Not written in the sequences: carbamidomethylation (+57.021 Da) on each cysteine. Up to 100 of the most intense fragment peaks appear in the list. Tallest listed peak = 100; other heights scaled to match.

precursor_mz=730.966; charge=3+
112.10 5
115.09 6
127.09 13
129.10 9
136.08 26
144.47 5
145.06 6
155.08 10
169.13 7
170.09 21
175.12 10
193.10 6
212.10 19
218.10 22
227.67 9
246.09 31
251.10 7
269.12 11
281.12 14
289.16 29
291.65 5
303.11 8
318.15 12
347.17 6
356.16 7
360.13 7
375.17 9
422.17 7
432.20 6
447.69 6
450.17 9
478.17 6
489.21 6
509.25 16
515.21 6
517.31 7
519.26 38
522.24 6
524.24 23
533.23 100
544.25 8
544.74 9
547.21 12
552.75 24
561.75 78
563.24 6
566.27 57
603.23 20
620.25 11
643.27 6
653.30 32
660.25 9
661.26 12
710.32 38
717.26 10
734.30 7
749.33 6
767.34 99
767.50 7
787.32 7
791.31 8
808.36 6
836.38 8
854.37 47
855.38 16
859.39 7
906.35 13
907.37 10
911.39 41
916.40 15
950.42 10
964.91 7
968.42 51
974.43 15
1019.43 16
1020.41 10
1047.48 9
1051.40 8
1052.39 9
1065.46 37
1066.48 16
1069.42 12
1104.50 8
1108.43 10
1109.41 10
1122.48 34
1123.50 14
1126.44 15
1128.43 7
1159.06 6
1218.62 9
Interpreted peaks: 533.23 is y13++, 767.34 is y9, 561.75 is y14++, 566.27 is y6, 968.42 is y12, 854.37 is y10, 911.39 is y11, 710.32 is y8, 1065.46 is y13, 1122.48 is y14, 653.30 is y7, 246.09 is b2, 289.16 is y3, 136.08 is immonium Y, 552.75 is y14-H2O++, 524.24 is y13-H2O++, 218.10 is a2, 603.23 is b6-NH3, 212.10 is int GGP, 509.25 is y5, 1126.44 is b12, 916.40 is y21++, 127.09 is int GP-CO, 906.35 is b10, 318.15 is y7-H2O++, 1069.42 is b11, 547.21 is int PYGGGN[Deamidated], 620.25 is b6, 269.12 is int GPGG, 155.08 is int GP, 907.37 is y21-H2O++, 175.12 is y1, 717.26 is b8-NH3, 1108.43 is b12-H2O, 950.42 is y12-H2O, 1109.41 is b12-NH3, 1047.48 is y13-H2O, 1052.39 is b11-NH3, 660.25 is b7-NH3, 375.17 is y9-H2O++, 1051.40 is b11-H2O, 1104.50 is y14-H2O, 791.31 is b9, 303.11 is b3, 836.38 is y10-H2O, 734.30 is b8, 356.16 is int PGGSG, 964.91 is y23-NH3++, 360.13 is b4, 749.33 is y9-H2O, 145.06 is int GS, 447.69 is y11-NH3++, 643.27 is y15++
Best candidate: NMGGPYGGGN[Deamidated]YGPGGSGGSGGYGGR (98%)
Elemental formula: C90H127N29O34S | Share of listed intensity explained: 76% | Backbone bonds with an ion: 19 of 24 | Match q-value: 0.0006 | Source protein: Heterogeneous nuclear ribonucleoproteins A2/B1 (HNRNPA2B1, P22626)

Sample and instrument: Material from Homo sapiens was analysed. Proteomic analysis of colon biopsy tissue from ulcerative colitis patients, comparing responders and non-responders to infliximab, and severe versus mild disease without infliximab history. The aim is to identify candidate drug targets and predictors of non-response to infliximab. Conditions of this sample: material: colon biopsy tissue; clinical group: severe ulcerative colitis; treatment: none (no infliximab history). The proteins underwent trypsin digestion. Spectra were acquired by HCD fragmentation; the instrument was Orbitrap Exploris 480.